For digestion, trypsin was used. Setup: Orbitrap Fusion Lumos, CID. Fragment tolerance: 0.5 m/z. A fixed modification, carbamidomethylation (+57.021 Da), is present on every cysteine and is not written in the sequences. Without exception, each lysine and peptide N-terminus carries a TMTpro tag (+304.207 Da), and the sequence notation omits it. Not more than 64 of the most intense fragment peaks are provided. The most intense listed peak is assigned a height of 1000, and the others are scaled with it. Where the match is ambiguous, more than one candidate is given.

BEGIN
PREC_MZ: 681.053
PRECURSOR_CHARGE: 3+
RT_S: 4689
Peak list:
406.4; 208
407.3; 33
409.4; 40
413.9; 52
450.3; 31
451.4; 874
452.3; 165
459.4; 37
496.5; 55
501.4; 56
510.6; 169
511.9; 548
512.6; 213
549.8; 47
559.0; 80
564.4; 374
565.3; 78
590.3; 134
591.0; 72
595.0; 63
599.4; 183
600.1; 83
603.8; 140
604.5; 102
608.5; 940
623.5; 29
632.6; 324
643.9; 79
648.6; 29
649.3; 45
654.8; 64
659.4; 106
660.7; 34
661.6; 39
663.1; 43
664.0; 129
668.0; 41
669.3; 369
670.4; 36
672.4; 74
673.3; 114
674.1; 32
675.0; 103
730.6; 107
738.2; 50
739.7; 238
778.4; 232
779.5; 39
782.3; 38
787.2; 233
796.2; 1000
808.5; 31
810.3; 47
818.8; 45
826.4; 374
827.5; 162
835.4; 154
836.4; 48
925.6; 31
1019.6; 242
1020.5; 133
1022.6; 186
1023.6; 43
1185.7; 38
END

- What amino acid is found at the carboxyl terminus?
  Lysine, written K.

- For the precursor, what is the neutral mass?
  2040.137 Da, calculated as (m/z − 1.00728) × 3.

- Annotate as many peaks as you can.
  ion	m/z
y1 +K	451.4
y2 +I	564.4
y4 +FD	826.4
y4 2+	413.9
y5 +V	925.6
y6 +P	1022.6
y6 2+	511.9
y8 2+ +PS	603.8
y9 2+ +G	632.6
b1 +T	406.4
b3 +PS	590.3
b5 +ST	778.4
b6 +G	835.4
b8 +PS	1019.6
b8 2+	510.6
b9 2+ +P	559.0
b10 2+ +V	608.5
b12 2+ +FD	739.7
b13 2+ +I	796.2
y4-H2O	808.5
b4-H2O	659.4
b9-H2O 2+	549.8
b10-H2O 2+	599.4
b12-H2O 2+	730.6
b1 isotope	407.3
y1 isotope	452.3
y2 isotope	565.3
b5 isotope	779.5
y4 isotope	827.5
b6 isotope	836.4
b8 isotope	1020.5
y6 isotope	1023.6

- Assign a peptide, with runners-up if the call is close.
  TPSSTGPSPVFDIK
Confidence: secure, 99%